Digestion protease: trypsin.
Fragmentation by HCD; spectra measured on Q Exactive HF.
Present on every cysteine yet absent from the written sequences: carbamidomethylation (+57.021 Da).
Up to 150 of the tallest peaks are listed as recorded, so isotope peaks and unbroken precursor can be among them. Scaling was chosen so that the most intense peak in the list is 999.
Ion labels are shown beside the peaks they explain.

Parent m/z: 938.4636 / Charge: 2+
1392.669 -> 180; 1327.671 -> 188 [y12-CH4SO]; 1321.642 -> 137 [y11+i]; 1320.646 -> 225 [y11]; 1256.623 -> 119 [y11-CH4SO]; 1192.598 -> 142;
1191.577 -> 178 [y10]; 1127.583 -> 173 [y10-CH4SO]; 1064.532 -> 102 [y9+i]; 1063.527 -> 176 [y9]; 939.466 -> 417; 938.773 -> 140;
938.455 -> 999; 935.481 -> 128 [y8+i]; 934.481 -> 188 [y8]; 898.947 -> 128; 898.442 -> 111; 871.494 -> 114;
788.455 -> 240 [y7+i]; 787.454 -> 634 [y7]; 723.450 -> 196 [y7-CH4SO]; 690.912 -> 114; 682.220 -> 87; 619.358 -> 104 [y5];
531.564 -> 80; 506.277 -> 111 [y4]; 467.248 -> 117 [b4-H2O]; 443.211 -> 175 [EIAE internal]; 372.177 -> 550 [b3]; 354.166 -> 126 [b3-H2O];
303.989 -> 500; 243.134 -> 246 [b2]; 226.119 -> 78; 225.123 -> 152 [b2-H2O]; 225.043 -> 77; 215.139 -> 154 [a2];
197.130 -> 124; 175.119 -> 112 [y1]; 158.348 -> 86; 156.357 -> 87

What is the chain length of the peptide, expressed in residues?
The peptide has 16 residues.

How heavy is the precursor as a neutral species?
1874.913 Da, calculated as (m/z − 1.00728) × 2.

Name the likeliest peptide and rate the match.
EIEIAEQEM(+15.99)PALM(+15.99)ALR
Confidence: 99%

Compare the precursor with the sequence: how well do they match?
Referenced to the computed m/z of 938.4632, the error is +0.5 ppm.

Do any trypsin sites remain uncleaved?
None were missed.

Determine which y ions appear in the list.
y1, y4, y5, y7, y8, y9, y10 and y11.

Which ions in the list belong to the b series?
b2 and b3.